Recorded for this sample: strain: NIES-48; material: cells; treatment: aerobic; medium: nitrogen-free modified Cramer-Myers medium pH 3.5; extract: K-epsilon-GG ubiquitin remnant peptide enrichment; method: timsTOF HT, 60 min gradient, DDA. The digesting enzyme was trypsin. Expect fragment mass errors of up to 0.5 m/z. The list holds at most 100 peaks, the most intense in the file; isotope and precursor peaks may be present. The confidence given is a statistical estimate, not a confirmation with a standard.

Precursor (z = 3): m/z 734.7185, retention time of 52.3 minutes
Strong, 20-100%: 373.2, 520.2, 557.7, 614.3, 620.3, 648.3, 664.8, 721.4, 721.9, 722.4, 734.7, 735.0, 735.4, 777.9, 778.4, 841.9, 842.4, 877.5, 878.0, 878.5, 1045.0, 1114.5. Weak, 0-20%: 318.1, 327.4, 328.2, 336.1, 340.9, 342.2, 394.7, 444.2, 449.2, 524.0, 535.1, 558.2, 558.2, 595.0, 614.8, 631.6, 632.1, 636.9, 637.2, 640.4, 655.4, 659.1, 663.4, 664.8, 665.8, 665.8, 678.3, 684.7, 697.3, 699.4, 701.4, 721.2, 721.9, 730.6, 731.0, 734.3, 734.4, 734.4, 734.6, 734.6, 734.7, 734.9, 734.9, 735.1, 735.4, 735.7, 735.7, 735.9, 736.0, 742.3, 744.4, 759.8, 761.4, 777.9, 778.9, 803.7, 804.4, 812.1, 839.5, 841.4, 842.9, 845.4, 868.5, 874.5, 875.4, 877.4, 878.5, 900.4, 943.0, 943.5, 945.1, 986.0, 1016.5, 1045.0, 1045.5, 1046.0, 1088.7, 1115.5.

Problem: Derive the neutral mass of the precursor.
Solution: 2201.134 Da. Working: subtract the proton mass 1.00728 from the m/z, then multiply by 3.

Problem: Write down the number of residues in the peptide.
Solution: 19 residues.

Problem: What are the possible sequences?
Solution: IGFMAQLITLPQFHTEAER
Chance of being right: 0.99

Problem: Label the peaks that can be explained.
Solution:
318.1: b3
449.2: b4
520.2: b5
557.7: y9(2+)
614.3: y10(2+)
648.3: b6
664.8: y11(2+)
721.4: y12(2+)
731.0: b13(2+)
742.3: y6
761.4: b7
778.4: y13(2+)
841.9: y14(2+)
874.5: b8
875.4: b8 M+1
878.0: y15(2+)
943.0: y16(2+)
1016.5: y17(2+)
1045.0: y18(2+)
1088.7: b10
1114.5: y9
1115.5: y9 M+1

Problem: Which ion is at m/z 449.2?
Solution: Peak m/z 449.2 -> b4: the first 4 residues (IGFM), charge 1+.

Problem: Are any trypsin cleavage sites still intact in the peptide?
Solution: No site was missed.

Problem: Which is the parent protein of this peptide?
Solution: malate synthase (MS-ICL, Q8LPA6), residues 1078 to 1096.

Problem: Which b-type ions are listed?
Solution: b3, b4, b5, b6, b7, b8, b10 and b13.